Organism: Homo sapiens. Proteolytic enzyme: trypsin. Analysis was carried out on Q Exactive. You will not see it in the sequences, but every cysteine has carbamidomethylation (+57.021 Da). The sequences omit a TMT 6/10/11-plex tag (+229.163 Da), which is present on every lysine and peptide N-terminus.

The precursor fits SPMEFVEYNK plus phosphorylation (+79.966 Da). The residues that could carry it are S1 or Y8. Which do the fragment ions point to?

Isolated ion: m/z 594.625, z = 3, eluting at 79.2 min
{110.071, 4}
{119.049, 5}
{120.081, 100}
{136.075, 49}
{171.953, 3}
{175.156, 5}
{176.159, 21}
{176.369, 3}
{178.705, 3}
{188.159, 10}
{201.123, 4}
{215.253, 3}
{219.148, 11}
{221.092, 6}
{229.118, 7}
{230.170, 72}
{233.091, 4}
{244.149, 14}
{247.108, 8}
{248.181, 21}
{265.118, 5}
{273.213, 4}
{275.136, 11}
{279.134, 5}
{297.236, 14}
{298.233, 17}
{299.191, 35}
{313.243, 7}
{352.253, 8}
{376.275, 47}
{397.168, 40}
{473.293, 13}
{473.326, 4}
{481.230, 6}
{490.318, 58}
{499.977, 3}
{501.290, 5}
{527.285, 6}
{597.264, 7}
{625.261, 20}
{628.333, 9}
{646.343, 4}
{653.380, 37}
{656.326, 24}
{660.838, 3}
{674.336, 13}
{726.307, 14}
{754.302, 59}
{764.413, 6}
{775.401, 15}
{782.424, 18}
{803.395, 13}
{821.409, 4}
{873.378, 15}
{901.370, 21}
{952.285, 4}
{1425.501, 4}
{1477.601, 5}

Looking at b1 at 397.168, y3 at 653.380 and b4 at 754.302, the match is with S1, not with Y8. Answer: S1 (S[+79.9663]PMEFVEYNK).

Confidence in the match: 0.99
Ions assigned:
120.081	imm. F
136.075	imm. Y
201.123	internal VE-CO
229.118	internal VE
230.170	whole tag
376.275	y1
397.168	b1
473.293	y2-NH3
490.318	y2
527.285	b3-H3PO4
597.264	a3
625.261	b3
653.380	y3
656.326	b4-H3PO4
726.307	a4
754.302	b4
764.413	y4-H2O
782.424	y4
803.395	b5-H3PO4
873.378	a5
901.370	b5